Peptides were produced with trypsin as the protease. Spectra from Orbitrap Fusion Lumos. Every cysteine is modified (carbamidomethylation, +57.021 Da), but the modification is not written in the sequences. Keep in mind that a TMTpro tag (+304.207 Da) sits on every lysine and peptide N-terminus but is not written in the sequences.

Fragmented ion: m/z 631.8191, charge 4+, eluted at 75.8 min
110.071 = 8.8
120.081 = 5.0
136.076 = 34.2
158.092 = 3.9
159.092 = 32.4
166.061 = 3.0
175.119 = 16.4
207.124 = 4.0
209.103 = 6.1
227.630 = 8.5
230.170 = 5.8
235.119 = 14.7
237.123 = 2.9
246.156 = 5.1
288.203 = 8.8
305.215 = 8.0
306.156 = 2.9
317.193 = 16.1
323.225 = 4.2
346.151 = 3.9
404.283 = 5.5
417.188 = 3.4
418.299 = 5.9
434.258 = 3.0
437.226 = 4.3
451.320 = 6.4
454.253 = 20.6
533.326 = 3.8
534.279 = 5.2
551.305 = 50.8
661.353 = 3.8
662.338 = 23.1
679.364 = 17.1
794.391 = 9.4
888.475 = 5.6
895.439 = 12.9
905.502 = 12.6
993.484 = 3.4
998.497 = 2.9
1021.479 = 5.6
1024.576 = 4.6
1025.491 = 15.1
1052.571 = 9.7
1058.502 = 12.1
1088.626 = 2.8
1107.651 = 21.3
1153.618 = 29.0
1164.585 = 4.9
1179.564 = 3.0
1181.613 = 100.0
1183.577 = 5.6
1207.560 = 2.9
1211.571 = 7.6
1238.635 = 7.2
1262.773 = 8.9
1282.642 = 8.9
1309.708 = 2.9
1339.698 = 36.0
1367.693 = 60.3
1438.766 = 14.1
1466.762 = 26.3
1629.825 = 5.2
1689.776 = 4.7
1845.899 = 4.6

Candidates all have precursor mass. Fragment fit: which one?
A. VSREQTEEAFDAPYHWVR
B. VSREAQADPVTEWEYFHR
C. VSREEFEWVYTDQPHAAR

C
The b and y ions that match come to 2 for A, 3 for B and 18 for C.

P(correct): 0.99
Fragment matches: b7 1181.613 | b8 1367.693 | y5 551.305 | a8 1339.698 | imm(Y) 136.076 | imm(W) 159.092 | a7 1153.618 | b9 1466.762 | y6-NH3 662.338 | y4 454.253 | y6 679.364 | y1 175.119 | y3 317.193 | internal PH 235.119 | a9 1438.766 | y8 895.439 | b5 905.502 | y9 1058.502 | b6 1052.571 | y7 794.391 | imm(H) 110.071 | y4 2+ 227.630 | cleaved tag 305.215 | internal HA 209.103 | b5-NH3 888.475 | b1 404.283 | y5-NH3 534.279 | b10 1629.825 | y2 246.156 | imm(F) 120.081 | b7-NH3 1164.585 | a6 1024.576 | b12 1845.899 | y4-NH3 437.226 | internal PH-CO 207.124 | y1-NH3 158.092 | internal PHA 306.156